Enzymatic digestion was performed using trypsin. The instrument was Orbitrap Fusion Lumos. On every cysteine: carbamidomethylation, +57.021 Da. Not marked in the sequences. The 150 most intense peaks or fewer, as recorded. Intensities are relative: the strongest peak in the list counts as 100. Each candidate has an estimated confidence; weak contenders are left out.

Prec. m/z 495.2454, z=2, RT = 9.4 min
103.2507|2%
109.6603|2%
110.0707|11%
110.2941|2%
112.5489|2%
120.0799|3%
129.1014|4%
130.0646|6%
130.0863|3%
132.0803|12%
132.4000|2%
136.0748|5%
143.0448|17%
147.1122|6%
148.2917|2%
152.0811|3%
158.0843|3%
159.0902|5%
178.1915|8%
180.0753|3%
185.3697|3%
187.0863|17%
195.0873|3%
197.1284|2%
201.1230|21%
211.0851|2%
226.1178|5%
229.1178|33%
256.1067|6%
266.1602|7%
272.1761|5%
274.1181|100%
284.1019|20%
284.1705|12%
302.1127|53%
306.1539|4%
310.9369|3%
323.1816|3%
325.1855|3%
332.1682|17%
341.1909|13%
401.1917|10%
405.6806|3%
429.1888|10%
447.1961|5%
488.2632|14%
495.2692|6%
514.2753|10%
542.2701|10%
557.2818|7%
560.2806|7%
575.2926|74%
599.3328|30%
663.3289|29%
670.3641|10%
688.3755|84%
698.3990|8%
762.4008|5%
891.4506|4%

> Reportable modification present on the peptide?
No.

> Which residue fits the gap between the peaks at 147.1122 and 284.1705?
It works out to 137.0583, which fits histidine (H) (residue mass 137.0589).

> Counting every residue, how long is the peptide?
It contains 8 residues.

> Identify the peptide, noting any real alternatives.
DWISFGHK - near certain

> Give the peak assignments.
  110.0707 Imm-H
  120.0799 Imm-F
  129.1014 y1-H2O
  130.0863 y1-NH3
  147.1122 y1
  159.0902 Imm-W
  195.0873 internal-GH
  201.1230 internal-IS
  266.1602 y2-H2O
  274.1181 a2
  284.1019 b2-H2O
  284.1705 y2
  302.1127 b2
  323.1816 y3-H2O
  341.1909 y3
  429.1888 internal-SFGH
  488.2632 y4
  557.2818 y5-H2O
  575.2926 y5
  670.3641 y6-H2O
  688.3755 y6

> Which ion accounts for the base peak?
Identity of m/z 274.1181: a2 - the first 2 residues (DW), charge 1+, minus CO.